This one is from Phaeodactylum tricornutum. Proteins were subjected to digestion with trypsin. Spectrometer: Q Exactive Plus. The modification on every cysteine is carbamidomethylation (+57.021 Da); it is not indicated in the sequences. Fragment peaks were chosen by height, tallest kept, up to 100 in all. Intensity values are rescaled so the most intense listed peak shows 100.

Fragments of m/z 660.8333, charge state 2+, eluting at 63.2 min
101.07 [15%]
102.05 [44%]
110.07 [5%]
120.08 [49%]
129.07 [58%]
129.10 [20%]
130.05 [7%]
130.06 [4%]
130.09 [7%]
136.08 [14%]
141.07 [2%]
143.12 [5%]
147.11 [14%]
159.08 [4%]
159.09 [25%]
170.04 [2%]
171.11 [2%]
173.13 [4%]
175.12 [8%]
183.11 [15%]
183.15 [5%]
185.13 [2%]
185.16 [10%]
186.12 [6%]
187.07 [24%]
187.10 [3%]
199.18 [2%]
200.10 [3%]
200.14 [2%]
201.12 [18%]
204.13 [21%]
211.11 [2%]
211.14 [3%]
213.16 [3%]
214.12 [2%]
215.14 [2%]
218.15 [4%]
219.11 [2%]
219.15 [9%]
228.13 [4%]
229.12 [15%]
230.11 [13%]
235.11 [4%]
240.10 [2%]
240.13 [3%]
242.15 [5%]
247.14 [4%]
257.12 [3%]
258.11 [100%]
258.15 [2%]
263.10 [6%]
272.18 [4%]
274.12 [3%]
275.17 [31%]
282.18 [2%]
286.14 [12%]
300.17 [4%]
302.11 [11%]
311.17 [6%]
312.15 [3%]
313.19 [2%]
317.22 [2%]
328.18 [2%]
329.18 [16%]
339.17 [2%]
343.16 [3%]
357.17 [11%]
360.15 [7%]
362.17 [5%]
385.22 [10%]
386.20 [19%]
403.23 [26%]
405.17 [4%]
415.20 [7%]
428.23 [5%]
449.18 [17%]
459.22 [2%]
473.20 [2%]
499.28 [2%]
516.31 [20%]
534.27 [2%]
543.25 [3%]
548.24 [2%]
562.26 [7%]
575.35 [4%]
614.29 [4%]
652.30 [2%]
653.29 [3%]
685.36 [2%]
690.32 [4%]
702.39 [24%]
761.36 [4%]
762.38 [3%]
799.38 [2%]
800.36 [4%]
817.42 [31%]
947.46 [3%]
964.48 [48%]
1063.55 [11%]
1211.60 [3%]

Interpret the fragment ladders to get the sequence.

The 2+ precursor at m/z 660.8333 corresponds to a neutral mass of 1319.652 Da.

y series, C-terminal end first, starting from the mass of water plus a proton (19.018):
y1 147.11: +128.09 = K
y2 204.13: +57.02 = G
y3 275.17: +71.04 = A
y4 403.23: +128.06 = Q
y5 516.31: +113.08 = L/I
y6 702.39: +186.08 = W
y7 817.42: +115.03 = D
y8 964.48: +147.06 = F
y9 1063.55: +99.07 = V
Last y ion to whole peptide (MH+): 257.11 = possibly A + W, or E + Q (order not shown)

b series read N-terminus first; origin at a proton (1.007):
b? 129.07: +128.06 = possibly Q, or A + G (order not shown)
b? 258.11: +129.04 = E
b? 357.17: +99.06 = V

Sequence with mass gaps: <128.06>EVFDWLQAGK. Read L as L or I.

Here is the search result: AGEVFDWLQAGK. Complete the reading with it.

128.06: AG, 128.059 by calculation
Its calculated mass is 1319.651 Da, and the precursor gives 1319.652.

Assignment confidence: very strong
Assignments: 147.11 -> y1, 204.13 -> y2, 275.17 -> y3, 403.23 -> y4, 516.31 -> y5, 702.39 -> y6, 817.42 -> y7, 964.48 -> y8, 1063.55 -> y9, 129.07 -> b2, 258.11 -> b3, 357.17 -> b4, 129.10 -> y1-18, 130.09 -> y1-17, 186.12 -> y2-18, 187.10 -> y2-17, 385.22 -> y4-18, 386.20 -> y4-17, 685.36 -> y6-17, 947.46 -> y8-17, 240.10 -> b3-18, 339.17 -> b4-18, 101.07 -> a2, 230.11 -> a3, 329.18 -> a4, 159.08 -> internal-GE-28, 187.07 -> internal-GE, 200.10 -> internal-QA, 201.12 -> internal-EV-28, 211.11 -> internal-EV-18, 219.15 -> internal-VF-28, 229.12 -> internal-EV, 235.11 -> internal-FD-28, 242.15 -> internal-LQ, 247.14 -> internal-VF, 257.12 -> internal-QAG, 263.10 -> internal-FD, 272.18 -> internal-WL-28, 274.12 -> internal-DW-28, 286.14 -> internal-GEV, 300.17 -> internal-WL, 302.11 -> internal-DW, 313.19 -> internal-LQA, 362.17 -> internal-VFD, 415.20 -> internal-DWL, 428.23 -> internal-WLQ, 449.18 -> internal-FDW, 543.25 -> internal-DWLQ, 548.24 -> internal-VFDW, 562.26 -> internal-FDWL, 102.05 -> imm E, 120.08 -> imm F, 159.09 -> imm W